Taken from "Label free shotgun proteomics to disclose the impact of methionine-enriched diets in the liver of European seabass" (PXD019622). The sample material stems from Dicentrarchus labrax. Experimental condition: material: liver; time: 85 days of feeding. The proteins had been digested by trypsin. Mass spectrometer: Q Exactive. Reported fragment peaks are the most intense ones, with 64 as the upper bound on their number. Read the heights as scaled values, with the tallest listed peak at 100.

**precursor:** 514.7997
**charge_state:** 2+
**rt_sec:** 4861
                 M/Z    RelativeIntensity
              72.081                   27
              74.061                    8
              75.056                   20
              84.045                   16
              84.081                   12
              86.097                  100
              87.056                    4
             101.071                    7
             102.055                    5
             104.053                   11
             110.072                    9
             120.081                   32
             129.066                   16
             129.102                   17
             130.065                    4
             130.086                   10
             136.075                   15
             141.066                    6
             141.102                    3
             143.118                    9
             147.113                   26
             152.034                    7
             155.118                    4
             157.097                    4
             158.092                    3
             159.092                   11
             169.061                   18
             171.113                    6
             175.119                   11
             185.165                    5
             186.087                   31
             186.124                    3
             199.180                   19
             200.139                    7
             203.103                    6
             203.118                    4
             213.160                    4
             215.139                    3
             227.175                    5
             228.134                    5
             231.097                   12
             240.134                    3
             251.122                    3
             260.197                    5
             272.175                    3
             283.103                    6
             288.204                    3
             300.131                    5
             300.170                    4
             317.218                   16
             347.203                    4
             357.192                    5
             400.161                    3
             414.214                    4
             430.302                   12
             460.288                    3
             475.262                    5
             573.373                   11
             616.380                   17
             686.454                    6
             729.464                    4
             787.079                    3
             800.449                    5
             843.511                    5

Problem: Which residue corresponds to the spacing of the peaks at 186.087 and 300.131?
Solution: The step is 114.044; asparagine (N) has residue mass 114.043 and matches it.

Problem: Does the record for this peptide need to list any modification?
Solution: None.

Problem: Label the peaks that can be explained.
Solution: y1 +K at 147.113 | y2 +I at 260.197 | y3 +G at 317.218 | y4 +I at 430.302 | y5 +W at 616.380 | y6 +L at 729.464 | y7 +N at 843.511 | b2 +GQ at 186.087 | b3 +N at 300.131 | y1-H2O at 129.102 | y1-NH3 at 130.086 | b2-NH3 at 169.061 | b3-NH3 at 283.103 | a2 at 158.092 | int(IG-CO) at 143.118 | int(IG) at 171.113 | int(NL-CO) at 200.139 | int(NL) at 228.134 | int(LW-CO) at 272.175 | int(LW) at 300.170 | int(WIG) at 357.192 | int(NLW) at 414.214 | Q-NH3 immonium at 84.045 | K-NH3 immonium at 84.081 | L/I immonium at 86.097 | N immonium at 87.056 | Q immonium at 101.071 | W immonium at 159.092

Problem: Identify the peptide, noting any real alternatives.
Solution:
1) GQNLWIGIK 0.99